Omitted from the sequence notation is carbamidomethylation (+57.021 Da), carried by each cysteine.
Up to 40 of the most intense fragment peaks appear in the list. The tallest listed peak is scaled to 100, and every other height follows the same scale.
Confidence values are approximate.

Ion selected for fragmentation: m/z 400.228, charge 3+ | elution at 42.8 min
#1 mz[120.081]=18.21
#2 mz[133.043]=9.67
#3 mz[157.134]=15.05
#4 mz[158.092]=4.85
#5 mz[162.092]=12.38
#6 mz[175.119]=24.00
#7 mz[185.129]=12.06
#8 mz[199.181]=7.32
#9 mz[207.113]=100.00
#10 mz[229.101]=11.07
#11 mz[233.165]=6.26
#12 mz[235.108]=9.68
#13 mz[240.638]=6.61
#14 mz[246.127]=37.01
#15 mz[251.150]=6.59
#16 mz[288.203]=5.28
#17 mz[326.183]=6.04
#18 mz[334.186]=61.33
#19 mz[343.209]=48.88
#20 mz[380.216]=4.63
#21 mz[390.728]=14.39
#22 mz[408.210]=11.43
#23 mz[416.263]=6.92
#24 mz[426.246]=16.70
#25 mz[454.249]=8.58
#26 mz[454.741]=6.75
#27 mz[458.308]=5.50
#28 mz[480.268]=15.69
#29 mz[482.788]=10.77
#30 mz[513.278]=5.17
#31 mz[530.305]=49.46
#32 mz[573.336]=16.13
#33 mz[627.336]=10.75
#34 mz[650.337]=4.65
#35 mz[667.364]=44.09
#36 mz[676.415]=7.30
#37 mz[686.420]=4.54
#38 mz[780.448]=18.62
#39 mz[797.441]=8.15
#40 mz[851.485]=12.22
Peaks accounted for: 175.119 y1, 288.203 y2, 416.263 y3, 530.305 y4, 667.364 y5, 334.186 y5 2+, 780.448 y6, 390.728 y6 2+, 851.485 y7, 426.246 y7 2+, 482.788 y8 2+, 235.108 b2, 158.092 y1-NH3, 513.278 y4-NH3, 650.337 y5-NH3, 326.183 b6-H2O 2+, 207.113 a2, 157.134 internal LA-CO, 185.129 internal LA, 251.150 internal LH, 120.081 imm(F)
Rank 1: SFLALHNQIR
ID confidence: 0.99
Modified residues: none
Matched intensity: 65%
Backbone bonds with an ion: 8 of 9
Protein: Regulator of nonsense transcripts 1 (UPF1, Q92900)
Protein positions: 568-577
Organism: Homo sapiens
Likely co-fragmented peptide: CLQGLFHPAR (3+), giving 343.209 y3, 480.268 y4, 627.336 y5, 797.441 y7

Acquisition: Organism(s): Homo sapiens. Sample details: clinical group: histologically normal; time: adult; material: CD4+ T cells; extract: basic reversed-phase peptide fractionation; method: basic reversed-phase fractionation, LTQ Orbitrap Elite; fraction: 13. Fragment ions were generated by HCD.